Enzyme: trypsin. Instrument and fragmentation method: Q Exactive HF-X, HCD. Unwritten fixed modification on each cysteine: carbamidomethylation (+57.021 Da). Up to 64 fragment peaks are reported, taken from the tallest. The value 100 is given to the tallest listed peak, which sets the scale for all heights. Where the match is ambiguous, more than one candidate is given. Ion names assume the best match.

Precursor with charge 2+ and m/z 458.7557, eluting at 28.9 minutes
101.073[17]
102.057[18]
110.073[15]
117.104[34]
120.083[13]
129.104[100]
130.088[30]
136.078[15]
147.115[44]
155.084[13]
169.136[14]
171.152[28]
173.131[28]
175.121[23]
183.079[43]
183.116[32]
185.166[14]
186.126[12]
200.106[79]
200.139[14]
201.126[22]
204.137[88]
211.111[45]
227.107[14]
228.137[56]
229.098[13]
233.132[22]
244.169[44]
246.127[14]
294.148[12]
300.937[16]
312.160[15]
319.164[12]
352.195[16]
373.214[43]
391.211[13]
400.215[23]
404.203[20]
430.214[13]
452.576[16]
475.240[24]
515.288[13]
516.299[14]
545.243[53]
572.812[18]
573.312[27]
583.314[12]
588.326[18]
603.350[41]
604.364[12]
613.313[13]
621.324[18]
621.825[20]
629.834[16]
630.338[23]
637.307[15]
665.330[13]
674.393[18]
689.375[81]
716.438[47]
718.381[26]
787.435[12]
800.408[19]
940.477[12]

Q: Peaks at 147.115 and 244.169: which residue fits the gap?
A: The gap equals 97.054 and corresponds to proline (P), which has a residue mass of 97.053.

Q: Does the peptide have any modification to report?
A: No.

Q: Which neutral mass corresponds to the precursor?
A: 915.497 Da. Working: subtract the proton mass 1.00728 from the m/z, then multiply by 2.

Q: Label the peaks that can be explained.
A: immonium Q = 101.073, y1-18 = 129.104, y1-17 = 130.088, y1 = 147.115, a2 = 200.139, b2-17 = 211.111, b2 = 228.137, y2 = 244.169, b3-17 = 312.160, y7-18^2 = 400.215, y3 = 404.203, y4 = 475.240, y5 = 588.326, y6 = 689.375, y7-17 = 800.408

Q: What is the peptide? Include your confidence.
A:
1) VQTLACPK 99%

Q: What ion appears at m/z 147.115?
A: The peak at m/z 147.115 belongs to y1, i.e. the last residue (K), charge 1+.

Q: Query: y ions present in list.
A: y1, y2, y3, y4, y5 and y6.